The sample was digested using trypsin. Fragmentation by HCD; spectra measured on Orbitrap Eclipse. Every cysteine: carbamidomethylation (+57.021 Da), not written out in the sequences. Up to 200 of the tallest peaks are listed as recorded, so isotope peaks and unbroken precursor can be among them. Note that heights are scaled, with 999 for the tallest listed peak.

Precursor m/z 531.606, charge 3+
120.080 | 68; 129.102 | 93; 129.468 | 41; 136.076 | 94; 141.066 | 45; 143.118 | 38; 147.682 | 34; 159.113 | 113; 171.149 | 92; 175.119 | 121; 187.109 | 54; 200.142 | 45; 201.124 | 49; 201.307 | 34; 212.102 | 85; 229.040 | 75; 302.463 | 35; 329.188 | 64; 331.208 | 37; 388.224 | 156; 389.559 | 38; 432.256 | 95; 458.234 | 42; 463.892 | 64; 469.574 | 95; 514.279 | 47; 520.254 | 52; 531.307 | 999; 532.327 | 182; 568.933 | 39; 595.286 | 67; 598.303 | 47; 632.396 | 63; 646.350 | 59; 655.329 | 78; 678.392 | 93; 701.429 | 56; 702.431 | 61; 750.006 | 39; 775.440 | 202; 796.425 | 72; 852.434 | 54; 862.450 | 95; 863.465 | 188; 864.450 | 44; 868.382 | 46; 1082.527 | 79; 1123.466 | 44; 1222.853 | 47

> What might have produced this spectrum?
SVPNLTEGSLHEPGR [99%]

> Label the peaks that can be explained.
175.119 (y1), 329.188 (y3), 458.234 (y4), 595.286 (y5), 852.434 (y8), 1082.527 (y10), 598.303 (y11^2), 655.329 (y12^2), 469.574 (y13^3), 187.109 (b2), 159.113 (a2)